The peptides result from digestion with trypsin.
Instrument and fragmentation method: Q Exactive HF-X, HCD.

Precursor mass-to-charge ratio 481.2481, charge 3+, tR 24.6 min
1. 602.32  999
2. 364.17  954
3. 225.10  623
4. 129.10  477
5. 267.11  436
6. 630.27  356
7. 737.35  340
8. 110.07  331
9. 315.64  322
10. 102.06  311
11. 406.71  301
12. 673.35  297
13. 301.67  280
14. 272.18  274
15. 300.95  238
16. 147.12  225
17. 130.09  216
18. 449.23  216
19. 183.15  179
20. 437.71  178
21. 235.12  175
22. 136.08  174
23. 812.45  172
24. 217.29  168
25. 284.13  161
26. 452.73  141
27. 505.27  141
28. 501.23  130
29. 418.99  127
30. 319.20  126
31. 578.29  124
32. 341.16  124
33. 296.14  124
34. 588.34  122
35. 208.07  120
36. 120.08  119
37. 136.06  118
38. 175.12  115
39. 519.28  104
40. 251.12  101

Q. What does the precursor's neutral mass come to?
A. 1440.722 Da, which is the difference m/z − 1.00728 multiplied by 3.

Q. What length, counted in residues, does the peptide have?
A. 13 residues.

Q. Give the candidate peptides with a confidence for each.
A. PHEHEPLPADTAK (very strong, 99%)

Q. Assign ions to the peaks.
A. 602.32 = y6, 364.17 = b3, 129.10 = y1-18, 267.11 = int(HE), 630.27 = b5, 110.07 = imm(H), 315.64 = b5^2+, 102.06 = imm(E), 301.67 = y6^2+, 147.12 = y1, 130.09 = y1-17, 235.12 = b2, 812.45 = y8, 284.13 = int(PAD), 505.27 = y5, 501.23 = b4, 319.20 = y3, 251.12 = b4^2+

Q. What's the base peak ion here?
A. m/z 602.32 corresponds to y6, i.e. the last 6 residues (PADTAK), charge 1+.

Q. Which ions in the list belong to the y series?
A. y1, y3, y5, y6 and y8.

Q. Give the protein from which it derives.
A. Metal ABC transporter substrate-binding protein (BTBSAS_40079, A0A1D2LM45, Brochothrix thermosphacta), residues 73 to 85.